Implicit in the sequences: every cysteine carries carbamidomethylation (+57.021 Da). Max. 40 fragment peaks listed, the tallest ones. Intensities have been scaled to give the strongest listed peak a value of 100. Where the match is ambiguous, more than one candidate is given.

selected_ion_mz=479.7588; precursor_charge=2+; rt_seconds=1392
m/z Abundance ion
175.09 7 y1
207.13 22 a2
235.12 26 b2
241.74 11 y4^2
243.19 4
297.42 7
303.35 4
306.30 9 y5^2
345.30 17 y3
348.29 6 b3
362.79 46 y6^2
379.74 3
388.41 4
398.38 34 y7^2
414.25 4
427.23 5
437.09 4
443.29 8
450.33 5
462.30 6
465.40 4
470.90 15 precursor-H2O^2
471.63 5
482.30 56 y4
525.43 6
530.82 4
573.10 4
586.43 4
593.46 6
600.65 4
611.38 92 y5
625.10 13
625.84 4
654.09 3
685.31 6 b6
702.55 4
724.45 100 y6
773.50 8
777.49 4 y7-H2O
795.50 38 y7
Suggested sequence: YAIEHAVR
Chance of being right: 99%
Share of listed intensity explained: 80%
Backbone bonds with an ion: 7 of 7
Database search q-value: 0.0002
Order not shown by the fragments: none

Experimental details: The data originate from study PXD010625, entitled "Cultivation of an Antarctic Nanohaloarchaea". Recorded for this sample: run type: fraction series; organism: Candidatus Nanohaloarchaeum antarcticus with Halorubrum lacusprofundi (enrichment co-culture); material: cells (whole cell protein extract); extract: SDS-PAGE gel slice, in-gel trypsin digest; fraction: gel slice below 52 kDa. Digestion of the proteins employed trypsin. The mass spectrometer was Orbitrap Fusion Lumos. The fragment scans are low resolution (about ±0.5 m/z).